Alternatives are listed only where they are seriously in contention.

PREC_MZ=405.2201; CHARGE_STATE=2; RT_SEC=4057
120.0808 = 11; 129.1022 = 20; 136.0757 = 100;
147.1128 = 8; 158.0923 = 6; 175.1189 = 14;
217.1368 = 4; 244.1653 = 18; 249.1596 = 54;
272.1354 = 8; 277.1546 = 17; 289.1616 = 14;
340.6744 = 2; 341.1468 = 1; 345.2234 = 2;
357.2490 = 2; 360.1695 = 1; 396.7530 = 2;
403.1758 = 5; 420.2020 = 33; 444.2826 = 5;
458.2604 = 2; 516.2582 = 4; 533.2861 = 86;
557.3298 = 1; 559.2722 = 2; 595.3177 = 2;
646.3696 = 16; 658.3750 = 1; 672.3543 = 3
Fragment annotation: immonium Y (136.0757); y5 (533.2861); a2 (249.1596); y4 (420.2020); b2 (277.1546); y6 (646.3696); y1 (175.1189); y3 (289.1616); y3-NH3 (272.1354); y1-NH3 (158.0923); y4-NH3 (403.1758); y5-NH3 (516.2582)
Ranked matches:
- YLLMGGR: confident
Modified residues: none; Formula: C36H60N10O9S; Monoisotopic mass: 808.4265 Da; Explained intensity: 80%; Backbone bonds with an ion: 5 of 6; Protein match: NFX1-type zinc finger-containing protein 1 (ZNFX1, Q9P2E3); Species: Homo sapiens; Precursor neutral mass: 808.426 Da; Order not shown by the fragments: none

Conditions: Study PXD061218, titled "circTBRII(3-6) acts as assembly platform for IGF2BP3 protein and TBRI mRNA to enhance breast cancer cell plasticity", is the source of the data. Sample organism: Homo sapiens. Sample details: strain: MDA-MB-231; material: cell lysate; extract: RNA pull-down with biotinylated antisense probe, on-bead tryptic digest. Peptides were produced with trypsin as the protease. Fragmentation by HCD; spectra measured on Orbitrap Exploris 480.